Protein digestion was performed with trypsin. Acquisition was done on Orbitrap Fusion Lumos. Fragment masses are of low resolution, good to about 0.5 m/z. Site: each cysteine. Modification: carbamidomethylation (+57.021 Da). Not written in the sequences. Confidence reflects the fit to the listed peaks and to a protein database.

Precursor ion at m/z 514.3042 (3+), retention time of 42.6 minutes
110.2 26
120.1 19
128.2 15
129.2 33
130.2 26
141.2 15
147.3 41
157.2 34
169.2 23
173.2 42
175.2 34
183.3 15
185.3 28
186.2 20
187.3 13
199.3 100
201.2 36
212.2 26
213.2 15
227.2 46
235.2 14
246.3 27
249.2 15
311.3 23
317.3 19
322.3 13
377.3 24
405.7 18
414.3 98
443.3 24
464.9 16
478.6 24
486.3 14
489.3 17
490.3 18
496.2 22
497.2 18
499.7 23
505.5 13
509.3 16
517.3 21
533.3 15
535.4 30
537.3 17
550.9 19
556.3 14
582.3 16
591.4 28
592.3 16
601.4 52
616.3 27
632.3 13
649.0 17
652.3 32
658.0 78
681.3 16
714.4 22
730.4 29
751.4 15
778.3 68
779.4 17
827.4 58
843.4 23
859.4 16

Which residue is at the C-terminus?
K = lysine.

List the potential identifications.
ILLTNAHPHNLAVK
Reliability: 0.99

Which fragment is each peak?
110.2 (immonium H), 129.2 (y1-18), 147.3 (y1), 199.3 (a2), 227.2 (b2), 246.3 (y2), 317.3 (y3), 322.3 (b3-18), 537.3 (b5-18), 550.9 (y10(2+)), 556.3 (b10(2+)), 601.4 (y11(2+)), 658.0 (y12(2+)), 681.3 (y6), 714.4 (y13(2+)), 778.3 (y7), 779.4 (y7 iso1)

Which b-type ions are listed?
b2 and b10.

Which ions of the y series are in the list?
y1, y2, y3, y6, y7, y10, y11, y12 and y13.